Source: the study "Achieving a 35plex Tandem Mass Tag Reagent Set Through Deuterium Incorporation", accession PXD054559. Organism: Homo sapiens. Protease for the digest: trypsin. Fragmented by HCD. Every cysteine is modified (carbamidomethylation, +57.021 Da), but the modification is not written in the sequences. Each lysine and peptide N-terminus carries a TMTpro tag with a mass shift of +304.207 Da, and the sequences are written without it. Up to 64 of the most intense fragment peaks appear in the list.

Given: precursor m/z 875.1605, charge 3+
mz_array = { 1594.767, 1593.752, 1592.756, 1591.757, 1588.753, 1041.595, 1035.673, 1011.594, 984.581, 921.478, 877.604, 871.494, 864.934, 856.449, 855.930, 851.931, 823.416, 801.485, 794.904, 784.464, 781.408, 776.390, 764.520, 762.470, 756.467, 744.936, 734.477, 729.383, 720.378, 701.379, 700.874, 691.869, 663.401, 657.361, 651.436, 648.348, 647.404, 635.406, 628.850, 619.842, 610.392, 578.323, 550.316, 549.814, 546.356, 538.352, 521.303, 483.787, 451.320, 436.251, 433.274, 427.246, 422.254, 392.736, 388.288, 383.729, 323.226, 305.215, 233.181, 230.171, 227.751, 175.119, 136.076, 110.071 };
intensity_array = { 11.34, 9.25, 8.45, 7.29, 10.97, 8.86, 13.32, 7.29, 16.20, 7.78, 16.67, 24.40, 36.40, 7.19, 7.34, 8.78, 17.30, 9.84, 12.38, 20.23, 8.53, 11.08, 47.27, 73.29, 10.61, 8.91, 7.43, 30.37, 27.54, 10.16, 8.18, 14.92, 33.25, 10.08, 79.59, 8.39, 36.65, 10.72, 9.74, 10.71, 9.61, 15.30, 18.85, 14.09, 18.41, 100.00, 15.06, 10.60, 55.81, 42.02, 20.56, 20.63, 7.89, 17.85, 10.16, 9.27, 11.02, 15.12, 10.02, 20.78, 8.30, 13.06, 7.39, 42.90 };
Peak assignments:
m/z 451.320: y(1)
m/z 538.352: y(2)
m/z 651.436: y(3)
m/z 764.520: y(4)
m/z 877.604: y(5)
m/z 1035.673: y(7)
m/z 433.274: b(1)
m/z 546.356: b(2)
m/z 647.404: b(3)
m/z 784.464: b(4)
m/z 392.736: b(4)++
m/z 871.494: b(5)
m/z 436.251: b(5)++
m/z 984.581: b(6)
m/z 1041.595: b(7)
m/z 521.303: b(7)++
m/z 549.814: b(8)++
m/z 578.323: b(9)++
m/z 628.850: b(10)++
m/z 657.361: b(11)++
m/z 700.874: b(12)++
m/z 729.383: b(13)++
m/z 794.904: b(14)++
m/z 823.416: b(15)++
m/z 383.729: b(4)-H2O++
m/z 427.246: b(5)-H2O++
m/z 483.787: b(6)-H2O++
m/z 619.842: b(10)-H2O++
m/z 648.348: b(11)-H2O++
m/z 691.869: b(12)-H2O++
m/z 720.378: b(13)-H2O++
m/z 864.934: b(16)-H2O++
m/z 921.478: b(17)-H2O++
m/z 756.467: a(4)
m/z 110.071: imm. H
m/z 305.215: intact tag
m/z 550.316: b(8)++ 13C
m/z 701.379: b(12)++ 13C
Proposed sequence: QLTHSLGGGTGSGMGTLLISK
Chance of being right: 65%
Not ruled out: QLTHSLGGGTGSGMGTLLLSK 35%
Leucine and isoleucine cannot be told apart here.
Precursor neutral mass: 2622.460 Da